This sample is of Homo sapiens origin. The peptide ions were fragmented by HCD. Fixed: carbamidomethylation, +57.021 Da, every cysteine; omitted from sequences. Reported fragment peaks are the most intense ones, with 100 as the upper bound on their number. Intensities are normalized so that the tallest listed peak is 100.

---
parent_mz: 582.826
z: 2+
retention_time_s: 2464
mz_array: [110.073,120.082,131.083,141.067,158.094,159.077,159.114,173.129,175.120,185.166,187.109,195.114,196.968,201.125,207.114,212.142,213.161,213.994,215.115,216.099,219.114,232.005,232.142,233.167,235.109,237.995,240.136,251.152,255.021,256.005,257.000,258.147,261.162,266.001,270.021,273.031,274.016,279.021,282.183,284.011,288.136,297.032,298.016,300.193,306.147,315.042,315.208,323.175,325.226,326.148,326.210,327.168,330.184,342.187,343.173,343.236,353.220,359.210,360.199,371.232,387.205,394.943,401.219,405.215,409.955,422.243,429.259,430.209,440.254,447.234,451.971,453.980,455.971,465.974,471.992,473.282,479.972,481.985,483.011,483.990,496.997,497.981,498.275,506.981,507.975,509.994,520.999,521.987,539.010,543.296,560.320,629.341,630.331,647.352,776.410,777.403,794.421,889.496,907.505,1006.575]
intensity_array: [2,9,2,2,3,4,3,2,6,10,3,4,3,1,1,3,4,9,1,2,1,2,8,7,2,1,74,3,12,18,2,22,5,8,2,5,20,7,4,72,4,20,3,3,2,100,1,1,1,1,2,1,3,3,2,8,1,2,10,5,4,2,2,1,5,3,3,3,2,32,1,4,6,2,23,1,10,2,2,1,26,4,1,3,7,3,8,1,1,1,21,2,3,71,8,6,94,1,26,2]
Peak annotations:
175.12	y1 +R
232.14	y2 +G
360.20	y3 +Q
447.23	y4 +S
560.32	y5 +L
647.35	y6 +S
794.42	y7 +F
907.51	y8 +I
1006.58	y9 +V
159.08	b2 +AS
258.15	b3 +V
371.23	b4 +I
158.09	y1-NH3
215.12	y2-NH3
343.17	y3-NH3
430.21	y4-NH3
543.30	y5-NH3
629.34	y6-H2O
630.33	y6-NH3
776.41	y7-H2O
889.50	y8-H2O
141.07	b2-H2O
240.14	b3-H2O
353.22	b4-H2O
131.08	a2
343.24	a4
159.11	int(SV-CO)
173.13	int(SL-CO)
185.17	int(VI-CO)
187.11	int(SV)
201.13	int(SL)
207.11	int(FS-CO)
213.16	int(VI)
216.10	int(SQ)
233.17	int(IF-CO)
235.11	int(FS)
261.16	int(IF)
282.18	int(SVI-H2O)
300.19	int(SVI)
120.08	immonium F
Peptide candidates:
1. ASVIFSLSQGR | secure, 99%
Modified residues: none | Theoretical neutral mass: 1163.6299 Da | Share of listed intensity explained: 51% | Backbone bonds with an ion: 9 of 10 | Taxon: Homo sapiens | Neutral mass: 1163.637 Da | Order not fixed by the main ion series: A1-S2